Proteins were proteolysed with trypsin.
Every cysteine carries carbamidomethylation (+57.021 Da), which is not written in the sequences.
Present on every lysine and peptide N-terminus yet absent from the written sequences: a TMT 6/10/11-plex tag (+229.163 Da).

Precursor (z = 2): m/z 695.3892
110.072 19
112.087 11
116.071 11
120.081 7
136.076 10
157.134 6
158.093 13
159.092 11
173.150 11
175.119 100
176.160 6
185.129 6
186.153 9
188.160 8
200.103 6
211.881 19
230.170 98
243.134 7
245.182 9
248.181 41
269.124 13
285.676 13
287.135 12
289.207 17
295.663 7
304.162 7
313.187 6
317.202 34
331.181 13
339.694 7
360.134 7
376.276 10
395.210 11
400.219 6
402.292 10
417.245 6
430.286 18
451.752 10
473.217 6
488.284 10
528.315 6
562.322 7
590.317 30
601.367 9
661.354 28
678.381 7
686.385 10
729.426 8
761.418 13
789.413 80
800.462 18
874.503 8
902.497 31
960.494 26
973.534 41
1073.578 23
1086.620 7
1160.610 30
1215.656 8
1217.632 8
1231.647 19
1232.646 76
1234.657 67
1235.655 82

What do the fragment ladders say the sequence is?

In neutral form, the 2+ precursor at m/z 695.3892 has a mass of 1388.764 Da.

y ladder from the C-terminus, baseline water + proton = 19.018:
y1 175.119: +156.101 = R
y2 304.162: +129.043 = E
y3 417.245: +113.083 = L/I
y4 488.284: +71.039 = A
y5 601.367: +113.083 = L/I
y6 729.426: +128.059 = Q
y7 800.462: +71.036 = A
y8 960.494: +160.032 = C(+57.02)
y9 1073.578: +113.084 = L/I
Step from the final y ion to the whole peptide (MH+): 316.19 = S with the terminal +229.16

Reading from the N-terminal end, the b series starts at a proton (1.007):
b1 317.202: +316.195 = S with the terminal +229.16
b2 430.286: +113.084 = L/I
b3 590.317: +160.031 = C(+57.02)
b4 661.354: +71.037 = A
b5 789.413: +128.059 = Q
b6 902.497: +113.084 = L/I
b7 973.534: +71.037 = A
b8 1086.620: +113.086 = L/I
b9 1215.656: +129.036 = E
Gap between the last b ion and the whole peptide (MH+, less water): 156.10 = R

SLCAQLALER matches; calculated mass 1388.765 Da. Caveat: nothing in these steps tells L from I.

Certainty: 0.99
Fragment annotation: y1+ at 175.12, whole tag at 230.17, b5+ at 789.41, b7+ at 973.53, b1+ at 317.20, b6+ at 902.50, b3+ at 590.32, b4+ at 661.35, y8+ at 960.49, y9+ at 1073.58, b2+ at 430.29, y7+ at 800.46, a1+ at 289.21, a5+ at 761.42, y1-NH3+ at 158.09, y2-NH3+ at 287.14, imm. R-NH3 at 112.09, a2+ at 402.29, prec-H2O++ at 686.39, y4+ at 488.28, y5+ at 601.37, b9+ at 1215.66, a6+ at 874.50, y6+ at 729.43, y2+ at 304.16, b8+ at 1086.62, a3+ at 562.32, int CAQ at 360.13, int LE at 243.13, int LA-CO at 157.13, int AQL at 313.19, int LCAQ at 473.22, int AQ at 200.10, int LA at 185.13, y3-NH3+ at 400.22, y3+ at 417.25